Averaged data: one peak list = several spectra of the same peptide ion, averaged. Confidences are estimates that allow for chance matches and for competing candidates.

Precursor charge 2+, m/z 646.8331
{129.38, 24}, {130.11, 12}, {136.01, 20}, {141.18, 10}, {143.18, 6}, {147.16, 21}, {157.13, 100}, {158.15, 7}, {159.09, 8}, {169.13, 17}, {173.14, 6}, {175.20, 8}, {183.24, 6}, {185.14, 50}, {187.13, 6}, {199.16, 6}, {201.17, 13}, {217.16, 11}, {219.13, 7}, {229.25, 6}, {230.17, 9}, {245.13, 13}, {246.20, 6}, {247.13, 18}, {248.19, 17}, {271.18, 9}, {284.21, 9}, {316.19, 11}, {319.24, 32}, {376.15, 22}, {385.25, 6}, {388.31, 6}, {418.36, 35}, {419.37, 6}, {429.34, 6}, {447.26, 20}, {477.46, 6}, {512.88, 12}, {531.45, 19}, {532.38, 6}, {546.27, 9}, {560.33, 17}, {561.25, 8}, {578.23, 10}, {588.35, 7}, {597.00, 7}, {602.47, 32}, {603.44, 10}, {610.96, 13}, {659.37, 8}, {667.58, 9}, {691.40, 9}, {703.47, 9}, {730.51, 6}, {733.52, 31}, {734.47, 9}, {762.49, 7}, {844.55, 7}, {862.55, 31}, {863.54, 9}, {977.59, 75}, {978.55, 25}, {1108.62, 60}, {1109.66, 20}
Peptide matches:
1. ALMDEMAIVATK (99%)
Formula: C55H97N13O18S2
Theoretical neutral mass: 1291.6516 Da
Intensity explained: 62%
Order not fixed by the main ion series: A1-L2, A10-T11
Matched peaks: 130.11 = y1-NH3, 147.16 = y1, 157.13 = a2, 185.14 = b2, 230.17 = y2-H2O, 316.19 = b3, 319.24 = y3, 418.36 = y4, 419.37 = y4 isotope, 531.45 = y5, 560.33 = b5, 561.25 = b5 isotope, 602.47 = y6, 603.44 = y6 isotope, 691.40 = b6, 733.52 = y7, 734.47 = y7 isotope, 762.49 = b7, 844.55 = y8-H2O, 862.55 = y8, 863.54 = y8 isotope, 977.59 = y9, 978.55 = y9 isotope, 1108.62 = y10, 1109.66 = y10 isotope

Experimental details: The sample comes from Zea mays. Fragmentation | HCD. Fragment tolerance: 0.5 m/z.